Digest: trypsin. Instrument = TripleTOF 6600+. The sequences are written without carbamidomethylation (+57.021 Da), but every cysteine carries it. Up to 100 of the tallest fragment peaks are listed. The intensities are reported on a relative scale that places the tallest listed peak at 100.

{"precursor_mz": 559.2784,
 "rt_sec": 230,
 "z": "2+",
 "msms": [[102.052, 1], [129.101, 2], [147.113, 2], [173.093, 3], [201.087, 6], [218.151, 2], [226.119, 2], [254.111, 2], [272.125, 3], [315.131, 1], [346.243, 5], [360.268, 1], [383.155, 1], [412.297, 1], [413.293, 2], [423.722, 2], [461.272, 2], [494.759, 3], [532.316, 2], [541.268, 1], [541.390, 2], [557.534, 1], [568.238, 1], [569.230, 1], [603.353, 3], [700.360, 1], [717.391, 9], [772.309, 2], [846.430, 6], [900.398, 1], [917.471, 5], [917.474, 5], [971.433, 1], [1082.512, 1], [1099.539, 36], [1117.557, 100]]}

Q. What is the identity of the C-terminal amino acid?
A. K, that is, lysine.

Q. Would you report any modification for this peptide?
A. The answer is no.

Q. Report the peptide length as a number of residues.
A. Residues: 11.

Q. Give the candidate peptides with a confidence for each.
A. EAAENAADKAK
Match confidence: 99%

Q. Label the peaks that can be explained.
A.
147.113 → y1
218.151 → y2
346.243 → y3
461.272 → y4
532.316 → y5
603.353 → y6
717.391 → y7
846.430 → y8
423.722 → y8^2
917.471 → y9
494.759 → y10^2
201.087 → b2
272.125 → b3
772.309 → b8
900.398 → b9
971.433 → b10
129.101 → y1-H2O
700.360 → y7-NH3
254.111 → b3-H2O
383.155 → b4-H2O
568.238 → b6-H2O
569.230 → b6-NH3
173.093 → a2
1117.557 → parent
315.131 → internal AEN

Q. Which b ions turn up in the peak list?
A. b2, b3, b8, b9 and b10.

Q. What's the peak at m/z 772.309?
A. Identity of m/z 772.309: b8 - the first 8 residues (EAAENAAD), charge 1+.